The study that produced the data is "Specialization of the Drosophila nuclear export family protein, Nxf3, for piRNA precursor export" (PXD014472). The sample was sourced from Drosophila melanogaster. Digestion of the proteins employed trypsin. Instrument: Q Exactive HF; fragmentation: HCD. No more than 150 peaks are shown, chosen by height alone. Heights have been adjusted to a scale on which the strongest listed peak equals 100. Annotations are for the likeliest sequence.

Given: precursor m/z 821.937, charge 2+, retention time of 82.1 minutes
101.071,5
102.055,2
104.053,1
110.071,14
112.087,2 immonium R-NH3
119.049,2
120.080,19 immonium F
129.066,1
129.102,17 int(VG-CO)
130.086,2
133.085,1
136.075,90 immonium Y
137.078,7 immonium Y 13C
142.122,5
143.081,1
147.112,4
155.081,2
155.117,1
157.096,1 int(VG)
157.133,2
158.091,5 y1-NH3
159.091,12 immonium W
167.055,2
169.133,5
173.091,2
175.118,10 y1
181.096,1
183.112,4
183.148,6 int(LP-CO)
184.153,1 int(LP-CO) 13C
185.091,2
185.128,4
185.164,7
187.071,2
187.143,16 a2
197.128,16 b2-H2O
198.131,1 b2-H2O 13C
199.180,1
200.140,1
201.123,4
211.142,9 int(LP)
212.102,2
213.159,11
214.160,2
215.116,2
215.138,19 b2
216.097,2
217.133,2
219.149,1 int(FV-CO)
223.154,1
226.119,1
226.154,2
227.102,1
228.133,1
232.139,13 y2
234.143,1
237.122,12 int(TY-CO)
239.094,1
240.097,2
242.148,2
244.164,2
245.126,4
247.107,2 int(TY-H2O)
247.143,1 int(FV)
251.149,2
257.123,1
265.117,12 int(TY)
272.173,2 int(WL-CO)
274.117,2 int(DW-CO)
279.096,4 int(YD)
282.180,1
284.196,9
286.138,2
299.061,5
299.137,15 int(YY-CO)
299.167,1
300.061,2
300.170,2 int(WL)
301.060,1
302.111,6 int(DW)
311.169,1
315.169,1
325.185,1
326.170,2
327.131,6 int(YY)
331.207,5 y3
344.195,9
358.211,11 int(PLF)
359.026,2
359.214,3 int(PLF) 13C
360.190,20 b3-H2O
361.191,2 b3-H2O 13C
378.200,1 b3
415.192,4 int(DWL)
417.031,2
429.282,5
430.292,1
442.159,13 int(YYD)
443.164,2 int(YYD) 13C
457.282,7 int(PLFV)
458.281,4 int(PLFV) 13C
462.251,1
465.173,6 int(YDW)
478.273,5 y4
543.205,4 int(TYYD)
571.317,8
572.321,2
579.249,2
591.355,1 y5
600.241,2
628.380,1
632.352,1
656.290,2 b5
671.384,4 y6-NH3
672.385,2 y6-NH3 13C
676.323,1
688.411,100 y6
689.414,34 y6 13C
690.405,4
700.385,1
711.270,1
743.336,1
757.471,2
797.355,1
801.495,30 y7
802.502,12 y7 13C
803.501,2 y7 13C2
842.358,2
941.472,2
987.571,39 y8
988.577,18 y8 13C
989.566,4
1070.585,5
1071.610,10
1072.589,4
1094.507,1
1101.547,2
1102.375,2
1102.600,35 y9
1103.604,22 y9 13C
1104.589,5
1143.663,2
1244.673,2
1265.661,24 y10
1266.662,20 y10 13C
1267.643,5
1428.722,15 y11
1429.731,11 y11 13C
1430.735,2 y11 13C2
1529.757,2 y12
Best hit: ITYYDWLPLFVGR (near certain, 99%)
Molecular formula: C82H115N17O19
Monoisotopic mass: 1641.8555 Da
Intensity explained: 76%
Backbone bonds with an ion: 12 of 12
Neutral mass: 1641.859 Da
Residues the ladder does not order: none